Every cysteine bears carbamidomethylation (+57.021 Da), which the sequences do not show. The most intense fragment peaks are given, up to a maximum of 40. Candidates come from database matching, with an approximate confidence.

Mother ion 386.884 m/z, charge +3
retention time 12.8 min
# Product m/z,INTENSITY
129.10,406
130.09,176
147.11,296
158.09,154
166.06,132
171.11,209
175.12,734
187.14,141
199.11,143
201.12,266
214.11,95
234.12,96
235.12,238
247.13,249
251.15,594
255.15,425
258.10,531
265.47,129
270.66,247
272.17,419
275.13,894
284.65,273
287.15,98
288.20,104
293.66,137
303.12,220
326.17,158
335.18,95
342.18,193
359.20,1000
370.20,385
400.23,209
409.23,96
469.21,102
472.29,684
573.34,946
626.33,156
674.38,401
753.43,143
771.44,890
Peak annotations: 175.12 [y1], 272.17 [y2], 359.20 [y3], 472.29 [y4], 573.34 [y5], 674.38 [y6], 771.44 [y7], 251.15 [b2], 293.66 [b5(2+)], 158.09 [y1-17], 255.15 [y2-17], 342.18 [y3-17], 753.43 [y7-18], 370.20 [b3-18], 284.65 [b5-18(2+)], 335.18 [b6-18(2+)], 171.11 [PT-28 internal], 199.11 [PT internal], 201.12 [IS internal], 235.12 [HP internal], 247.13 [HH-28 internal], 275.13 [HH internal]
Peptide candidates: {"LHHPTTISPR": "99%"}
Mods: none
Chemical formula: C51H83N17O14
Matched intensity: 74%
Cleavages seen: 8 of 9
Source protein: GTP-binding protein 1 (GTPBP1, O00178)
Residues: 499-508
Observed mass: 1157.630 Da

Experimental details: Sample source (organism): Homo sapiens. Sample details: clinical group: histologically normal; time: adult; material: CD4+ T cells; extract: basic reversed-phase peptide fractionation; method: basic reversed-phase fractionation, LTQ Orbitrap Elite; fraction: 02. Ions fragmented via HCD.